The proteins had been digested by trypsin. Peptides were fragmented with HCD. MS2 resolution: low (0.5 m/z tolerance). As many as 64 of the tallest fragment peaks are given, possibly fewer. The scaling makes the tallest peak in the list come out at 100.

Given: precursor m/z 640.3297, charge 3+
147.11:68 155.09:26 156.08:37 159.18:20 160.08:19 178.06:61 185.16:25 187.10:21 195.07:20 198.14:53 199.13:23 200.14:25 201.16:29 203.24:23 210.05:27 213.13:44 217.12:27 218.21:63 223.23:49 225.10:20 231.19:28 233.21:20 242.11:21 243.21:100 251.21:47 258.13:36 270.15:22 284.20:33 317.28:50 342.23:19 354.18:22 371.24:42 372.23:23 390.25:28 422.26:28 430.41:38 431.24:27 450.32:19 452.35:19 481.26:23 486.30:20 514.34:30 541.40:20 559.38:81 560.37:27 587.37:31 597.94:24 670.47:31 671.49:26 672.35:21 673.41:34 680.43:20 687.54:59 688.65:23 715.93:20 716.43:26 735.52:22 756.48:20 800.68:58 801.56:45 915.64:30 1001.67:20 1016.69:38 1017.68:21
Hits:
1. (+57.02)-GKFPDATETDLQELVAK, 0.55
2. GK(+57.02)FPDATETDLQELVAK, 0.20
Same sequence; the site is what is uncertain.
Ion assignments (top candidate): [(147.11, "y1"), (218.21, "y2"), (317.28, "y3"), (159.18, "y3^2"), (430.41, "y4"), (559.38, "y5"), (687.54, "y6"), (800.68, "y7"), (915.64, "y8"), (1016.69, "y9"), (243.21, "b2"), (390.25, "b3"), (673.41, "b6"), (452.35, "b8^2"), (201.16, "y2-NH3"), (541.40, "y5-H2O"), (756.48, "b7-H2O or y14-H2O^2"), (688.65, "y6 isotope"), (1017.68, "y9 isotope")]